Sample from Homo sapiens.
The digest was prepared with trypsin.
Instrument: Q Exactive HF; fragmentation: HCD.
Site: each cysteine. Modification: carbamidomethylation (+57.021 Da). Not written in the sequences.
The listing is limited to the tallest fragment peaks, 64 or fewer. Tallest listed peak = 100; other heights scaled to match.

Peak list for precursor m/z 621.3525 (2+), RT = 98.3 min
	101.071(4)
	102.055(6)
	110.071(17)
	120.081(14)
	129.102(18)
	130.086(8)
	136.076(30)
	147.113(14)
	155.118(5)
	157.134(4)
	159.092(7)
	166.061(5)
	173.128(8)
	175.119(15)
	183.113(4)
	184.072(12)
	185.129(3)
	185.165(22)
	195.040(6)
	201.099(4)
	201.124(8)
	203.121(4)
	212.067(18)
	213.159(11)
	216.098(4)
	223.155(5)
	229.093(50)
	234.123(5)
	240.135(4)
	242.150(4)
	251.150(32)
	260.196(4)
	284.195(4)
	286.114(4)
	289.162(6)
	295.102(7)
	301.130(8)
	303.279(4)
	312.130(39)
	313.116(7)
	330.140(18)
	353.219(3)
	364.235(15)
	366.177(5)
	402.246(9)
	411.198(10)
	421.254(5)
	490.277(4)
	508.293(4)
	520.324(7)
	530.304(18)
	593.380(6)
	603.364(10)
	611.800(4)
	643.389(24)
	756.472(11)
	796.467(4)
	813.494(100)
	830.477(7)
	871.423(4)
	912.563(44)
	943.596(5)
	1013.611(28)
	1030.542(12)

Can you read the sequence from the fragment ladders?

Precursor m/z 621.3525, charge 2+, neutral mass 1240.690 Da.

y series | from C-terminus | start H2O + H+ (19.018):
y1 175.119: +156.101 = R
y2 289.162: +114.043 = N
y3 402.246: +113.084 = L/I
y4 530.304: +128.058 = Q
y5 643.389: +113.085 = L/I
y6 756.472: +113.083 = L/I
y7 813.494: +57.022 = G
y8 912.563: +99.069 = V
y9 1013.611: +101.048 = T
From the last y ion up to MH+: 228.09 = a gap (could be M + P, or N + N, in either order)

b ladder, starting at 1.007 for a proton, read from the N-terminus:
b2 229.093: +228.086 = a gap (could be M + P, or N + N, in either order)
b3 330.140: +101.047 = T

Result: [gap 228.086]TVGLLQLNR, incomplete where a mass is shown. Leu and Ile weigh the same, so both are written L.

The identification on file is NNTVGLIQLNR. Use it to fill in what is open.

228.086 Da is NN, whose residues add up to 228.086.
Calculated mass 1240.689 Da; observed 1240.690 Da.

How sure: 0.99
Peak annotations: 101.071 Imm-Q; 173.128 int TV-CO; 175.119 y1; 183.113 int TV-H2O; 201.099 a2; 201.124 int TV; 212.067 b2-NH3; 216.098 int NT; 229.093 b2; 242.150 int IQ; 284.195 int GLI; 289.162 y2; 312.130 b3-H2O; 313.116 b3-NH3; 330.140 b3; 402.246 y3; 411.198 b4-H2O; 530.304 y4; 643.389 y5; 756.472 y6; 796.467 y7-NH3; 813.494 y7; 912.563 y8; 1013.611 y9